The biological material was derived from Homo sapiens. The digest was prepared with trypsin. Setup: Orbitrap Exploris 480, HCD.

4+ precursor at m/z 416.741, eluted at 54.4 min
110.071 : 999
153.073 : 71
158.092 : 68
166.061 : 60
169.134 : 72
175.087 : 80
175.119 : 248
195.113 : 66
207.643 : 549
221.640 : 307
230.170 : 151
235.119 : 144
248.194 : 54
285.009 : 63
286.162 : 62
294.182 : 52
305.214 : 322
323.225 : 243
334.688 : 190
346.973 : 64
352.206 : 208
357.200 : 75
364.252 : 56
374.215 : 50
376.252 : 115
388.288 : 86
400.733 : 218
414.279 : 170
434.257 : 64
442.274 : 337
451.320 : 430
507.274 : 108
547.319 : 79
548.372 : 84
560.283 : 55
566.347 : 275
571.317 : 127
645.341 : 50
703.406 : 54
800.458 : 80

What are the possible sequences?
(+304.21)-HEPPVPHDK(+304.21) 99%

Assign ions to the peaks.
y1	451.320
y2	566.347
y3	703.406
y3²⁺	352.206
y4	800.458
y4²⁺	400.733
y7²⁺	547.319
b1	442.274
b1²⁺	221.640
b2	571.317
b2²⁺	286.162
b3²⁺	334.688
a1	414.279
int PP	195.113
int PH	235.119
int PPV	294.182
imm. H	110.071
intact tag	305.214

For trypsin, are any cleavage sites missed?
No missed sites.